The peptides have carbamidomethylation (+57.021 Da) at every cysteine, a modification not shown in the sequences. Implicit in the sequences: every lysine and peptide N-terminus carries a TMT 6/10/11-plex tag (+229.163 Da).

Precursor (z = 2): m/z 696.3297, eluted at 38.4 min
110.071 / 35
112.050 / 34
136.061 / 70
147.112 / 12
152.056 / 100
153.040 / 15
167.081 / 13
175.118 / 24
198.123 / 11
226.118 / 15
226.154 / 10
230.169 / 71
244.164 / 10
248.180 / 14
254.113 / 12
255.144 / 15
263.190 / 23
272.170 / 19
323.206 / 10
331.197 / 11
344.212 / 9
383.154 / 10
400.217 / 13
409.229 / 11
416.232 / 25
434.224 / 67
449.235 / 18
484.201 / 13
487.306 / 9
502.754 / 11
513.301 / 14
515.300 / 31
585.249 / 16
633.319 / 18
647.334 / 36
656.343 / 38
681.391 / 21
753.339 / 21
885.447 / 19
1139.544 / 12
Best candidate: NES(ph)LTEHPR (prob. 0.75) / NESLT(ph)EHPR (prob. 0.25)
These differ only in where the modification sits.
Protein's organism: Homo sapiens; Measured neutral mass: 1390.645 Da
Peak annotations, assuming the first: 175.118 (y1+) | 272.170 (y2+) | 409.229 (y3+) | 344.212 (b1+) | 753.339 (b4+) | 255.144 (y2-NH3+) | 885.447 (b6-H3PO4+) | 647.334 (precursor-H3PO4++) | 110.071 (imm H) | 230.169 (intact tag)

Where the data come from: The specimen is from Homo sapiens. Cell lysates digested, labelled with tandem mass tags, phosphopeptides enriched by immobilized metal affinity chromatography (stepwise elution fractions); LC-MS/MS on a Q Exactive with MS2-based TMT quantitation. The protein sample was treated with trypsin for digestion. The instrument was Q Exactive.